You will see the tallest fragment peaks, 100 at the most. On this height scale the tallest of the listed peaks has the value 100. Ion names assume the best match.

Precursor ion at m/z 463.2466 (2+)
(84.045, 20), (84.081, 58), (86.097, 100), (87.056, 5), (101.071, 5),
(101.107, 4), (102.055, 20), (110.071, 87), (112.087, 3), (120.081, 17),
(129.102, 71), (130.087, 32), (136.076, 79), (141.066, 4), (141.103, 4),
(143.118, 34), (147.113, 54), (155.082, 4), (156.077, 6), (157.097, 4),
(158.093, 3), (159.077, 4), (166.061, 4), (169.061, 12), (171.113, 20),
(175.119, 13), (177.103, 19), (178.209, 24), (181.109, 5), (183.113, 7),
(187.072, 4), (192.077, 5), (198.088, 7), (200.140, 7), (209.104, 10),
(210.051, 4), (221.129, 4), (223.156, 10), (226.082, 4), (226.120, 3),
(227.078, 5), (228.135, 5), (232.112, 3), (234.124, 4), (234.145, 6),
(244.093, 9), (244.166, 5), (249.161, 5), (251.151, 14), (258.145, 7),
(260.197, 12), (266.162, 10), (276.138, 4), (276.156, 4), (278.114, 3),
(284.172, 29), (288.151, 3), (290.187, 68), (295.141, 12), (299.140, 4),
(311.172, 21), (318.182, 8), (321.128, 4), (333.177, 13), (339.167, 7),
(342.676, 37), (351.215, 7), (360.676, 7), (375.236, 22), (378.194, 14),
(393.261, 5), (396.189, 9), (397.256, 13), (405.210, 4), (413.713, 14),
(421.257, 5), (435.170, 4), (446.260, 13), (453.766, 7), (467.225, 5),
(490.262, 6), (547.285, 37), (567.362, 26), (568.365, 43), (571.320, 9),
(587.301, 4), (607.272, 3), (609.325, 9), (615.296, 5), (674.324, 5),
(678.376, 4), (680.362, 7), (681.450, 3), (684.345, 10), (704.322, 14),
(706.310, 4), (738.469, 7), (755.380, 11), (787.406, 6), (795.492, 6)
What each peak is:
175.119: y(1)+ +R
375.236: y(3)+ +SL
490.262: y(4)+ +N[Deamidated]
547.285: y(5)+ +G
684.345: y(6)+ +H
342.676: y(6)++
755.380: y(7)+ +A
378.194: y(7)++
413.713: y(8)++ +A
171.113: b(2)+ +VA
158.093: y(1)-NH3+
143.118: a(2)+
86.097: imm(L/I)
110.071: imm(H)
112.087: imm(R-NH3)
Best hit: VAAHGN[Deamidated]SLR (99%)
Mods: deamidation on N6 | Chemical formula: C38H64N14O13 | Monoisotopic mass: 924.4777 Da | Mass error: +1.0 ppm | Backbone bonds with an ion: 7 of 8 | Neutral mass: 924.479 Da | Order not fixed by the main ion series: S7-L8

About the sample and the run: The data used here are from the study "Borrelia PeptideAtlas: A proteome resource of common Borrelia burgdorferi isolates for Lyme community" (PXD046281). This sample is of Borreliella burgdorferi origin. The sample: run type: fraction series; strain: B31-5A4; extract: total proteome, high pH reversed-phase fractionation; fraction: fraction 1.